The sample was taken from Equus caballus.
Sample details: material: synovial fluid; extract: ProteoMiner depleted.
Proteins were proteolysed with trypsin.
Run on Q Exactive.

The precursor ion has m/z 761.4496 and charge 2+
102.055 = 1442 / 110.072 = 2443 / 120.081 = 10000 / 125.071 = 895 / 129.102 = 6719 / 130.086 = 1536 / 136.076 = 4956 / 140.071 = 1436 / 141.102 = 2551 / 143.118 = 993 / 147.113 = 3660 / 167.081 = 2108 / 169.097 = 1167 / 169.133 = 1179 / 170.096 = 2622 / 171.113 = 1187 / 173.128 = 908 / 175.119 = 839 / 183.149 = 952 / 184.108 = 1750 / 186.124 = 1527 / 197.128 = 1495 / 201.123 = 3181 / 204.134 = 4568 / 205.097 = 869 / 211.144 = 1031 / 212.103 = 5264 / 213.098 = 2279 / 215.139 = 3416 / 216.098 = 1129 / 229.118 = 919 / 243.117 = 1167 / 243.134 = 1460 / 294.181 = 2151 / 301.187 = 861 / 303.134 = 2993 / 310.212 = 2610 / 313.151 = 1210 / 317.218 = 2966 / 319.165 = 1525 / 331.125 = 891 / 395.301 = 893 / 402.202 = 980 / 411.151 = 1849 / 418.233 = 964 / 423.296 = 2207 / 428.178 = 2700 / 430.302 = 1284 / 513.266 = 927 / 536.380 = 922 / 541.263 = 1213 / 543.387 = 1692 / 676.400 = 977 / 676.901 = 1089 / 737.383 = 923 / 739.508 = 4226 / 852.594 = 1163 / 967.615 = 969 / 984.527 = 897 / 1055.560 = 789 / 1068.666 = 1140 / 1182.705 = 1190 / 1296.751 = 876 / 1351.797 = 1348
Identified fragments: y1-H2O = 129.102, y2 = 204.134, y7 = 739.508, y1 = 147.113, a2 = 215.139, y3 = 317.218, int(PNTD) = 428.178, int(LPV) = 310.212, int(LPVL) = 423.296, y5 = 543.387, y1-NH3 = 130.086, y2-H2O = 186.124, b2 = 243.134, E immonium = 102.055, y4 = 430.302, int(PNTDL) = 541.263, int(PNT) = 313.151, y11 = 1182.705, y8 = 852.594, y10 = 1068.666, y9 = 967.615, int(PVLLL) = 536.380, int(NTD) = 331.125
Interpretation: IEPNTDLPVLLLGK (confidence 99%)
Elemental formula: C70H120N16O21; Mass error: +2.1 ppm; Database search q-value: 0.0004; Source protein: HtrA serine peptidase 4 (HTRA4, F6QQ32); Taxon: Equus caballus; Measured neutral mass: 1520.885 Da; Residues the ladder does not order: I1-E2, P8-V9